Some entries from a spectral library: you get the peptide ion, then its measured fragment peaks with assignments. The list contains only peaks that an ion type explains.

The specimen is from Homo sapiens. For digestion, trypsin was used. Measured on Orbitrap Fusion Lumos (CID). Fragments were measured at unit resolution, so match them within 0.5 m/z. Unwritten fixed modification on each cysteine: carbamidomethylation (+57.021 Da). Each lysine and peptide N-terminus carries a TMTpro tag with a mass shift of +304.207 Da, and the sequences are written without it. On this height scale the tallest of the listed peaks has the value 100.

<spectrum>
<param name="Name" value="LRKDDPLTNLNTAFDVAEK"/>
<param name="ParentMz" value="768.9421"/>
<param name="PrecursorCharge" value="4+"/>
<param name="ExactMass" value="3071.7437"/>
<mz>808.22 831.95 875.07 651.27 736.75 580.25 775.44 451.20 687.72 618.85 652.34 865.48 581.39 1031.08 1162.20 1012.54 919.06 562.20 888.26 561.34 418.13 452.22</mz>
<I>100 97 59 33 29 28 24 22 17 17 7 6 5 4 4 3 3 3 2 2 2 2</I>
<ann>"b16³⁺" "b17³⁺ or b9²⁺" "b18³⁺" "y3" "b14³⁺" "y2" "b15³⁺" "y1" "b13³⁺" "b5²⁺" "y3 M+1" "y5" "y2 M+1" "b13²⁺" "b15²⁺" "y6" "y14²⁺" "y2-H2O" "b10²⁺" "b4²⁺" "b1" "y1 M+1"</ann>
</spectrum>
Chance of being right: 99%

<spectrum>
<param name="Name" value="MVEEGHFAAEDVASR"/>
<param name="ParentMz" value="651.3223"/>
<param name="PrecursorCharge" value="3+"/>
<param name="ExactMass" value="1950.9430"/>
<mz>494.26 818.25 567.76 603.07 965.30 760.72 747.18 850.40 432.25 638.85 551.58 793.23 664.27 676.13 580.11 748.20 535.24 819.27 703.18 594.21 966.40 810.40 629.63 845.84 889.41 333.16</mz>
<I>100 65 61 51 46 43 37 37 30 27 20 19 19 18 16 14 10 9 9 8 8 6 6 5 5 5</I>
<ann>"b6²⁺" "y8" "b7²⁺" "b8²⁺" "y9" "b11²⁺" "y7" "b5" "y4" "b9²⁺" "y10²⁺" "b4" "b3" "y6" "y11²⁺" "y7 M+1" "b2" "y8 M+1" "b10²⁺" "b8-H2O²⁺" "y9 M+1" "b12²⁺" "b9-H2O²⁺" "b13²⁺" "b14²⁺" "y3"</ann>
</spectrum>
Chance of being right: 99%

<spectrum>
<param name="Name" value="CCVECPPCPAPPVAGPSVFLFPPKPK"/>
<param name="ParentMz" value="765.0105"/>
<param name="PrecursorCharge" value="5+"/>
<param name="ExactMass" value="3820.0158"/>
<mz>588.04 661.65 819.11 1013.34 1014.38 718.12 937.16 791.95 853.29 539.48 854.30 548.26 950.49 724.17</mz>
<I>100 43 37 24 15 11 10 10 8 4 3 2 2 2</I>
<ann>"y5²⁺" "y6²⁺" "y18³⁺" "b5" "b5 M+1" "y7²⁺" "y21³⁺" "y8²⁺" "b4" "y4²⁺" "b4 M+1" "y2" "b14²⁺" "b3"</ann>
</spectrum>
Chance of being right: 99%